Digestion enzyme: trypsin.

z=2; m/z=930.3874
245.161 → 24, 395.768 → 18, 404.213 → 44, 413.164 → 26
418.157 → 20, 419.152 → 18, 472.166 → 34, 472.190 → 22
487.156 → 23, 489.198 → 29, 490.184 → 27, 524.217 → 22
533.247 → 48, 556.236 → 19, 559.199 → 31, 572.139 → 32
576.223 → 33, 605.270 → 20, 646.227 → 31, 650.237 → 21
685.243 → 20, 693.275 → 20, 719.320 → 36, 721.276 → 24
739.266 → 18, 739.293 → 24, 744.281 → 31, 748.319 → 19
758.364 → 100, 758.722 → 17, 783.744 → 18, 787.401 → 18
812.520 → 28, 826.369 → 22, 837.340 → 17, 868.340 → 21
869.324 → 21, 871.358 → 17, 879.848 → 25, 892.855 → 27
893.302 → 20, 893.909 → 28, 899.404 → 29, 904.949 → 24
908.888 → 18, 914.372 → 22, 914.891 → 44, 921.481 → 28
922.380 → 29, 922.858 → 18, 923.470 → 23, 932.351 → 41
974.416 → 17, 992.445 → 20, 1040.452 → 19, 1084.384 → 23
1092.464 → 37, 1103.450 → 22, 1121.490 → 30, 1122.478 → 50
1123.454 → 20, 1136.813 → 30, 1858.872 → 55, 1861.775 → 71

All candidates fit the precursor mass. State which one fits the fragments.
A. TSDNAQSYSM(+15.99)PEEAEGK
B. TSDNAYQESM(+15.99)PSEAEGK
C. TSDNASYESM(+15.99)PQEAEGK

Answer: C
b and y ions matched: 5 for A, 5 for B and 11 for C.

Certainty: almost certain, 99%
Peak labels: y7 (758.36); y5 (533.25); y4 (404.21); b5-NH3 (472.17); b6 (576.22); b6-NH3 (559.20); y10 (1121.49); b5 (489.20); y16++ (879.85); b7 (739.29); b7-H2O (721.28); b10-H2O (1084.38); y10-H2O (1103.45); b8 (868.34); b4 (418.16); y9 (992.45); y16-NH3++ (871.36); y9-H2O (974.42)